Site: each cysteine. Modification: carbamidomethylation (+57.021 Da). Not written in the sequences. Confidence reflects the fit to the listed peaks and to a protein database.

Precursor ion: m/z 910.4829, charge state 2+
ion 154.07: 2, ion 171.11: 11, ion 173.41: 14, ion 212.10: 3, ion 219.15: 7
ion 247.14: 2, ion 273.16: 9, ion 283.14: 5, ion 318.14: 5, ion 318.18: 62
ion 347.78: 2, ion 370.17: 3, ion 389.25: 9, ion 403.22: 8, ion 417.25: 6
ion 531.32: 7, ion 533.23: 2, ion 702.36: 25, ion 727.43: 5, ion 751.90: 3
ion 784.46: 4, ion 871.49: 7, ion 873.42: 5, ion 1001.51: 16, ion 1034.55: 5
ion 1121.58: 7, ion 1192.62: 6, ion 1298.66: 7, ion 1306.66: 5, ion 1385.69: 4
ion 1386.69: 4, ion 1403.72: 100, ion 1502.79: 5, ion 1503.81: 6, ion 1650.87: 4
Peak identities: 403.22 (y(4)) | 531.32 (y(5) +K) | 727.43 (y(7) +PV) | 784.46 (y(8) +G) | 871.49 (y(9) +S) | 1034.55 (y(10) +Y) | 1121.58 (y(11) +S) | 1192.62 (y(12) +A) | 1306.66 (y(13) +N) | 1403.72 (y(14) +P) | 702.36 (y(14)^2) | 1502.79 (y(15) +V) | 751.90 (y(15)^2) | 171.11 (b(2) +AV) | 318.18 (b(3) +F) | 417.25 (b(4) +V) | 1385.69 (y(14)-H2O) | 1386.69 (y(14)-NH3) | 389.25 (a(4)) | 212.10 (int. PN) | 219.15 (int. VF-CO) | 247.14 (int. VF) | 283.14 (int. PNA) | 370.17 (int. PNAS) | 1503.81 (y(15) iso1)
Interpretation: AVFVPNASYSGPVKPSLS 0.99
PTMs: none
Calculated mass: 1818.9516 Da
Intensity explained: 83%
Bonds covered: 12 of 17
Taxon: Ferrimicrobium acidiphilum
Neutral mass: 1818.951 Da
Peptide ends: one end was not made by the enzyme
Residues the ladder does not order: A1-V2, P12-V13, P15-S18

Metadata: Taxonomy: Ferrimicrobium acidiphilum DSM 19497. Sample details: strain: DSM 19497; material: cells. Enzyme used for proteolysis: trypsin. The peptide ions were fragmented by HCD; the mass spectrometer was Orbitrap Fusion.